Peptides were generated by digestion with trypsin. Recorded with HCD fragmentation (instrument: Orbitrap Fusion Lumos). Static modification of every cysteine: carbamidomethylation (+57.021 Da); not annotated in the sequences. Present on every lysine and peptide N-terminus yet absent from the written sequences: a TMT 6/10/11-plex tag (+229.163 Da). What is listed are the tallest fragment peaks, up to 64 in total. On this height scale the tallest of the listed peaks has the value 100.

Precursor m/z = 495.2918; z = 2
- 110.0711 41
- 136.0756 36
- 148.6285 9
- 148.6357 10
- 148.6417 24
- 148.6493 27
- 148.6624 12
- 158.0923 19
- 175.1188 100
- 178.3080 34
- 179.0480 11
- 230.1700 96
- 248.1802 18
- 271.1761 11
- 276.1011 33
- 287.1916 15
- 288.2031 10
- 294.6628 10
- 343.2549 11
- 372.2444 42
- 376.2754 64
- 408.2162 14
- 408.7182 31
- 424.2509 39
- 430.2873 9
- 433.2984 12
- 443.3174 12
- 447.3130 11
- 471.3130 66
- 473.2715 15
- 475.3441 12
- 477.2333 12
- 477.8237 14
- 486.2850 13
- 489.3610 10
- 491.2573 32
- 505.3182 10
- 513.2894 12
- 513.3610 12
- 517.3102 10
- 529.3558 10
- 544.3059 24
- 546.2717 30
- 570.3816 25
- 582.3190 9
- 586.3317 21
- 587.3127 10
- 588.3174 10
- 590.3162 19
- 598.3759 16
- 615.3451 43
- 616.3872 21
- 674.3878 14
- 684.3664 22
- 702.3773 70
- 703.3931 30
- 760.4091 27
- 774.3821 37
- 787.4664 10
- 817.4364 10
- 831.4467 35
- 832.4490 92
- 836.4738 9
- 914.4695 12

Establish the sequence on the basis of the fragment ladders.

Precursor (2+) at m/z 495.2918: neutral mass 988.569 Da.

From the C-terminus, the y series, with water plus one proton (19.018) as its origin:
y1 175.1188: +156.1010 = R
y2 288.2031: +113.0843 = L/I
y 517.3102: +229.1071 = a gap consistent with Q + T
y 703.3931: +186.0829 = W
Delta mass, final y ion to intact peptide (MH+): 286.18 = G with the terminal +229.16

Stepping through the b ions from the N-terminus, beginning from a proton (1.007):
b1 287.1916: +286.1843 = G with the terminal +229.16
b2 473.2715: +186.0799 = W
b3 544.3059: +71.0344 = A
b4 615.3451: +71.0392 = A
b5 702.3773: +87.0322 = S
Mass difference, last b ion to MH+ minus H2O: 269.19 = a gap consistent with L/I + R

GWAASIR matches; calculated mass 988.566 Da. Telling L from I takes more than these masses.

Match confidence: secure, 98%
Labelled peaks:
y1+	175.1188
intact tag	230.1700
b5+	702.3773
b4+	615.3451
y6+	703.3931
b3+	544.3059
b5-H2O+	684.3664
y1-NH3+	158.0923
b1+	287.1916
b2+	473.2715
parent-H2O++	486.2850
y2-NH3+	271.1761
y5+	517.3102
y2+	288.2031